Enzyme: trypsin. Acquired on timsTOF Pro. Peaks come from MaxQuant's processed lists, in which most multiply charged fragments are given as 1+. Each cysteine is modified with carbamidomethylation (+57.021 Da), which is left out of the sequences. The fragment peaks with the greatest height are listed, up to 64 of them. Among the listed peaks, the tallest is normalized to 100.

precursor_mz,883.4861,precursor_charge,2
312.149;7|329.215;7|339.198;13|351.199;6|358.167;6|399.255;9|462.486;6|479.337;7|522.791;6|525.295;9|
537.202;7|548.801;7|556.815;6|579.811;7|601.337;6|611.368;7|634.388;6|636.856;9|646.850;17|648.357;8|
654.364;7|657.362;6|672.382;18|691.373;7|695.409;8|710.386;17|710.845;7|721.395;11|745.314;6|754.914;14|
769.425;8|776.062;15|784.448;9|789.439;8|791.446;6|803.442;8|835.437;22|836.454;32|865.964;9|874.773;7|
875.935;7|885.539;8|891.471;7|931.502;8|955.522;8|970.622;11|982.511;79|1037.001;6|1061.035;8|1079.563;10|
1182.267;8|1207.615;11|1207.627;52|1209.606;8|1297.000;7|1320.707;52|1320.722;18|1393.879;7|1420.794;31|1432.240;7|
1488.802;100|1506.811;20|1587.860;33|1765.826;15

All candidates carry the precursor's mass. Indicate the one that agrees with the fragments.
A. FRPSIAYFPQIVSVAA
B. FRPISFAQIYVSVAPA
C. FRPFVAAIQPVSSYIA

The peptide is FRPSIAYFPQIVSVAA (A). Matched fragment ions of the b and y series: 11 for A, 2 for B and 2 for C.

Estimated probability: 99%
Fragment annotation: [(784.448, "y8+"), (601.337, "b5+"), (672.382, "b6+ +A"), (835.437, "b7+ +Y"), (982.511, "b8+ +F"), (1079.563, "b9+ +P"), (1207.627, "b10+ +Q"), (1320.707, "b11+ +I"), (710.386, "b12++ +V"), (1506.811, "b13+ +S"), (803.442, "b14++ +V"), (654.364, "b6-H2O+"), (1488.802, "b13-H2O+"), (1587.860, "b14-H2O+")]